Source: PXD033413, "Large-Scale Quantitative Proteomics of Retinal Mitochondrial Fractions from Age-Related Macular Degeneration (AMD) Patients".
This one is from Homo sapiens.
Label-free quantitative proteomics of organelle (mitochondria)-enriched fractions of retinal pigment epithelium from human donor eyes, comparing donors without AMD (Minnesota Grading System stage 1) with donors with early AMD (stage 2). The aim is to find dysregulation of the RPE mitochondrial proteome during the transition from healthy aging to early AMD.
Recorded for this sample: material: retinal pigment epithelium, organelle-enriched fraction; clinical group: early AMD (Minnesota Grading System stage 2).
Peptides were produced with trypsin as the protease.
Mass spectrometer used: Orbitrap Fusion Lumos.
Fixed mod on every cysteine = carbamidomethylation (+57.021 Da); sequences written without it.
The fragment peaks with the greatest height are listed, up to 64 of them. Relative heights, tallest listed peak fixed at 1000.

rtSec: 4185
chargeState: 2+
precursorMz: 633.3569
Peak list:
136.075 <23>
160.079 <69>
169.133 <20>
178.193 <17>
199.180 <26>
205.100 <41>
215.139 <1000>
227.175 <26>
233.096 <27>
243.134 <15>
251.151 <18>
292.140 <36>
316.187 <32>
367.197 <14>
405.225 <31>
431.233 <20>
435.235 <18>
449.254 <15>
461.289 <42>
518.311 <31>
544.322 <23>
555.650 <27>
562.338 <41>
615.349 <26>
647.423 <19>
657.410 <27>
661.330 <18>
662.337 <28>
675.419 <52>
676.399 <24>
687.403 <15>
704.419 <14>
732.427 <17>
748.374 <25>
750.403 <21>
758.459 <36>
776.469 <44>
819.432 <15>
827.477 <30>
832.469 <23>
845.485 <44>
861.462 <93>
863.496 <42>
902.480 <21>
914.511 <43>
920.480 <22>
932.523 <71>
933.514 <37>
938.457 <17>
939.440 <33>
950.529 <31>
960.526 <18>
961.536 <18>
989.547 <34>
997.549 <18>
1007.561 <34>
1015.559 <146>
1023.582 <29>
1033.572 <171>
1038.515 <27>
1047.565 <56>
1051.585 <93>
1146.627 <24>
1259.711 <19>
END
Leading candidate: LPLHTLTSSTPV - secure
Modifications: none
Elemental formula: C57H96N14O18
Theoretical neutral mass: 1264.7027 Da
Precursor mass error: -2.7 ppm
Backbone bonds with an ion: 7 of 11
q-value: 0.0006
Source protein: Transmembrane protein 11, mitochondrial (TMEM11, P17152)
Measured neutral mass: 1264.699 Da
Specificity: one end was not made by the enzyme
Stretches of unproven order: L1-H4, P11-V12
Interpreted peaks: y(2) at 215.139, int. LH at 251.151, y(3) at 316.187, int. PLHT at 449.254, b(4) at 461.289, b(5)-H2O at 544.322, b(5) at 562.338, a(6) at 647.423, b(6)-H2O at 657.410, b(6) at 675.419, b(7)-H2O at 758.459, b(7) at 776.469, b(8)-H2O at 845.485, b(8) at 863.496, b(9)-H2O at 932.523, b(9) at 950.529, a(10) at 1023.582, b(10)-H2O at 1033.572, b(10) at 1051.585